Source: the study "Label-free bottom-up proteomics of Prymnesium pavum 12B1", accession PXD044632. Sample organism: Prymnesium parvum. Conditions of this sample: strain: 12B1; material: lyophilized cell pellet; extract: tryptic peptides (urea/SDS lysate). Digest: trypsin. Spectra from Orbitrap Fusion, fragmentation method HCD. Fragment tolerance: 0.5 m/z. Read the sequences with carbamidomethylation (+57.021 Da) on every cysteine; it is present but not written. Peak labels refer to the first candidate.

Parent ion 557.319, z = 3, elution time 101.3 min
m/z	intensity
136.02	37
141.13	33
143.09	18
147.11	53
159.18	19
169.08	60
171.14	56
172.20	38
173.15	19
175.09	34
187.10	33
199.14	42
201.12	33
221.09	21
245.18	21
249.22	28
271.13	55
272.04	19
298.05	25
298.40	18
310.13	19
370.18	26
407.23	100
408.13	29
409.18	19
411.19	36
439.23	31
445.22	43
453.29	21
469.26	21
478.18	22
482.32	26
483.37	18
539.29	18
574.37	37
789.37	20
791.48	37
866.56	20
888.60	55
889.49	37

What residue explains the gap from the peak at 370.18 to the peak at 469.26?
Peak-to-peak difference 99.08; matches valine (V), residue mass 99.07.

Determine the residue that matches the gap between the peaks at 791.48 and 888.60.
Delta = 97.12; match: proline (P) (residue mass 97.05).

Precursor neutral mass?
1668.935 Da, the result of (m/z minus 1.00728) times 3.

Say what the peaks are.
- 147.11: y1
- 310.13: y2
- 407.23: y3
- 478.18: y4
- 791.48: y7
- 888.60: y8
- 445.22: y8^2
- 199.14: b2
- 370.18: b4
- 469.26: b5
- 171.14: a2
- 136.02: imm Y
- 408.13: y3 M+1
- 889.49: y8 M+1

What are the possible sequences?
VVNGVLSLPAEIAPYK (99%)

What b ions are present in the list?
b2, b4 and b5.

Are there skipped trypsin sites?
No.

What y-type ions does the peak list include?
y1, y2, y3, y4, y7 and y8.

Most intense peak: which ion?
Assignment for m/z 407.23: y3, i.e. the last 3 residues (PYK), charge 1+.